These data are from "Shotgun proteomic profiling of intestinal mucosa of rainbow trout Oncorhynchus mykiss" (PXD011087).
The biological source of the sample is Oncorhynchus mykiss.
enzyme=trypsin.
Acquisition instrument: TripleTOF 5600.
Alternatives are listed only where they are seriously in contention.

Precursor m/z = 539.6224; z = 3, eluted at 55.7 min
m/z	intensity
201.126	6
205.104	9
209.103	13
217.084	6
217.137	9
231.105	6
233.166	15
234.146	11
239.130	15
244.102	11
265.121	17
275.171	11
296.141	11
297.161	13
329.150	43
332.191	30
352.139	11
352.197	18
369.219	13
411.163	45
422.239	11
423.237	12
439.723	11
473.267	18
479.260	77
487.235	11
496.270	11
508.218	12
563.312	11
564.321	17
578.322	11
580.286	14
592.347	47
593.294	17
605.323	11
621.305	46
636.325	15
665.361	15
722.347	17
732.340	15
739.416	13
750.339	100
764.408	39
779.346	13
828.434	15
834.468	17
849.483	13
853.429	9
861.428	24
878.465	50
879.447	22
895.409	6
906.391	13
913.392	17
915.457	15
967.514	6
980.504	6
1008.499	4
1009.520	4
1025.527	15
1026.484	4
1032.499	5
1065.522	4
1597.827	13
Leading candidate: AITHLNNNFLFGQK 99%
Formula: C74H113N21O20; Calculated mass: 1615.8471 Da; Explained intensity: 31%; Backbone bonds with an ion: 8 of 13; Precursor neutral mass: 1615.845 Da; Order taken from the database: A1-H4, L5-N6, Q13-K14
What each peak is: y2 (275.171), y3 (332.191), internal ITH (352.197), b4 (423.237), b8++ (439.723), y4 (479.260), y5 (592.347), y6 (739.416), b7 (764.408), b8-NH3 (861.428), b8 (878.465), y8 (967.514), b9-NH3 (1008.499), b9 (1025.527)